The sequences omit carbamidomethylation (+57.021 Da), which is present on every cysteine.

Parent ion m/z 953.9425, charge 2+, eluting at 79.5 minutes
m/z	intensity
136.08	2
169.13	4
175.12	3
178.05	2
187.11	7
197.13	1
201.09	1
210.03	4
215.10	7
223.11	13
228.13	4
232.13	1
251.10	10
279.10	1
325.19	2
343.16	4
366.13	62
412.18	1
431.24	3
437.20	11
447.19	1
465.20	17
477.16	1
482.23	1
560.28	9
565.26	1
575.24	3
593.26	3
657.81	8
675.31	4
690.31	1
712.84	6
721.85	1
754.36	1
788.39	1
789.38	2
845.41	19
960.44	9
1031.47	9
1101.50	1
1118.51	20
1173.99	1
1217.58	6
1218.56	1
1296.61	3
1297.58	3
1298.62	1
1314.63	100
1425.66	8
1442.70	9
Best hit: SYDVQPVSADGLDEQQR (confident, 99%)
Formula: C79H123N23O32 | Explained intensity: 95% | Bond coverage: 14 of 16 | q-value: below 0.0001 | Neutral mass: 1905.870 Da | Residues whose order the peaks leave open: S1-Y2
Fragment matches:
1314.63,y12
366.13,b3
1118.51,y10
845.41,y7
465.20,b4
223.11,a2
437.20,a4
251.10,b2
560.28,y4
1031.47,y9
960.44,y8
1442.70,y13
657.81,y12^2+
1425.66,y13-NH3
215.10,internal DV
187.11,internal VS
712.84,y13-H2O^2+
1217.58,y11
675.31,y5
228.13,internal VQ
169.13,internal PV-CO
343.16,internal DVQ
593.26,b5
575.24,b5-H2O
431.24,y3
1296.61,y12-H2O
175.12,y1
136.08,imm(Y)
789.38,b7
325.19,internal VQP
447.19,b4-H2O
197.13,internal PV
690.31,b6
565.26,a5
788.39,y6
279.10,internal YD
721.85,y13^2+

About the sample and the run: Sample organism: Pseudomonas aeruginosa PAO1. The digest was prepared with trypsin. Mass spectrometer: Q Exactive.